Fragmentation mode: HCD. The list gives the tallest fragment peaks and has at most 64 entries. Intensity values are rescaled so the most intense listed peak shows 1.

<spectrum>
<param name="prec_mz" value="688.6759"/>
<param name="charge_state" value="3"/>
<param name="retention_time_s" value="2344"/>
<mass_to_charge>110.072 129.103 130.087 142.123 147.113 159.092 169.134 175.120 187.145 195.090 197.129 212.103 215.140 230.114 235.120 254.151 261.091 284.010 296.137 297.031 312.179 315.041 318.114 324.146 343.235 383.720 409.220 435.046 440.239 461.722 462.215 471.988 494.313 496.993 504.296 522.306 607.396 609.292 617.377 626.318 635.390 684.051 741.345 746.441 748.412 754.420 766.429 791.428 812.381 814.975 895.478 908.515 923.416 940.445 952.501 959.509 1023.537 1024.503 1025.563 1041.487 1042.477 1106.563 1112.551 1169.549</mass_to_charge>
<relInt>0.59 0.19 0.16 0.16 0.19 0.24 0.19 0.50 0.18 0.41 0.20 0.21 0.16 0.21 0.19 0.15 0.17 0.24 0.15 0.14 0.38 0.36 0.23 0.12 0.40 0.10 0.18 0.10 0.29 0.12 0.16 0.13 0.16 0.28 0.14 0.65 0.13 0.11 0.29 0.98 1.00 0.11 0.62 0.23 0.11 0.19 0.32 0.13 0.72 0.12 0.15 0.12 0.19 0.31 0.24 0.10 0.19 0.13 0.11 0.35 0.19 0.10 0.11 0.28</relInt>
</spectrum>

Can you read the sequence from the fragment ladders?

The precursor sits at m/z 688.6759 with charge 3+, so the neutral mass is 2063.006 Da.

y series, read from the C-terminus, starting from water plus a proton (19.018):
y1 175.120: +156.102 = R
y2 312.179: +137.059 = H
y3 440.239: +128.060 = Q
y4 626.318: +186.079 = W
y5 741.345: +115.027 = D
y6 812.381: +71.036 = A
y7 940.445: +128.064 = Q
y8 1041.487: +101.042 = T
y 1169.549: +128.062 = maybe Q, or A + G; order not shown
Between the last y ion and the whole peptide (MH+): 894.46 = a gap, not read here

b series, N-terminal residue first, counted from a proton (1.007):
b2 195.090: +194.083 = maybe G + H; order not shown
b3 296.137: +101.047 = T
b4 409.220: +113.083 = L/I
b5 522.306: +113.086 = L/I
b6 635.390: +113.084 = L/I
b7 766.429: +131.039 = M
b8 895.478: +129.049 = E
b9 952.501: +57.023 = G
b10 1023.537: +71.036 = A

Combined: [194.083]TLLLMEGATQADWQHR. These steps give only the mass of each gap. Each L may be isoleucine.

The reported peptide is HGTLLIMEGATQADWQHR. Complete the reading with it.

The gap of 194.083 is HG, calculated 194.080.
Peptide mass: 2063.001 Da (calculated).

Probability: 99%
Ions assigned: 635.39 -> b6, 626.32 -> y4, 812.38 -> y6, 522.31 -> b5, 741.35 -> y5, 110.07 -> imm. H, 175.12 -> y1, 195.09 -> b2, 312.18 -> y2, 1041.49 -> y8, 766.43 -> b7, 940.45 -> y7, 617.38 -> b6-H2O, 440.24 -> y3, 1169.55 -> y10, 952.50 -> b9, 159.09 -> imm. W, 318.11 -> internal MEG, 230.11 -> internal TQ, 212.10 -> internal TQ-H2O, 197.13 -> internal TL-H2O, 923.42 -> y7-NH3, 1023.54 -> b10, 187.15 -> internal TL-CO, 409.22 -> b4, 261.09 -> internal ME, 462.22 -> y7-NH3²⁺, 215.14 -> internal TL, 494.31 -> a5, 895.48 -> b8, 296.14 -> b3, 504.30 -> b5-H2O, 607.40 -> a6, 461.72 -> y7-H2O²⁺, 748.41 -> b7-H2O, 609.29 -> y4-NH3, 383.72 -> b7²⁺, 1106.56 -> b11-H2O